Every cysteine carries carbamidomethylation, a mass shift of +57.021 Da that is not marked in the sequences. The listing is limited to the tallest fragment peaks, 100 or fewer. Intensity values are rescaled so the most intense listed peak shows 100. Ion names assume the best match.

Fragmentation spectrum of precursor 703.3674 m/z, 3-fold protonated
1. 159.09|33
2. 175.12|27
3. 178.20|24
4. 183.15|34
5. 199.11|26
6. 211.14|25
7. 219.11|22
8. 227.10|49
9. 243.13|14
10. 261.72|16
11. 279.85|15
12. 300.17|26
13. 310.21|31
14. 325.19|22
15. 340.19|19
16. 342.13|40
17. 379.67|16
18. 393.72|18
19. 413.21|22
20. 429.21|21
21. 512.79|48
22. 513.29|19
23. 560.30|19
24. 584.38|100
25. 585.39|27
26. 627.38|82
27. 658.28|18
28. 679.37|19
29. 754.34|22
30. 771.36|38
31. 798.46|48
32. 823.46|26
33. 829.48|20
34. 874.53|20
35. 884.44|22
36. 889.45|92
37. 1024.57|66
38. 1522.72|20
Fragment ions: 584.38 = y5 | 1024.57 = y9 | 798.46 = y7 | 512.79 = y9^2 | 342.13 = internal-PED | 771.36 = b6 | 159.09 = imm W | 310.21 = internal-VPI | 300.17 = b2 | 325.19 = internal-PIN | 754.34 = b6-NH3 | 884.44 = b7 | 429.21 = b3
ID: IWELDNIEAPEDVPINIK [probable]
Modifications: none
Elemental formula: C96H150N22O31
Intensity explained: 43%
Precursor neutral mass: 2107.080 Da
Residues whose order the peaks leave open: I1-W2, L4-N6, E8-A9, P10-E11, D12-V13, P14-K18

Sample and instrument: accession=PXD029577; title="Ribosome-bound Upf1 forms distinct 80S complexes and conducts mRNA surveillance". Organism of origin: Saccharomyces cerevisiae. RNase I-digested lysates; anti-FLAG immunopurification of ribosomes; sucrose cushion pelleting; short SDS-PAGE, in-gel trypsin digestion; nanoLC C18 reversed-phase, 60 min gradient; data-dependent HCD MS/MS on Orbitrap Fusion Lumos or Q Exactive. Experimental condition: method: Orbitrap Fusion Lumos, C-terminal FLAG tag dataset. The protease here was trypsin.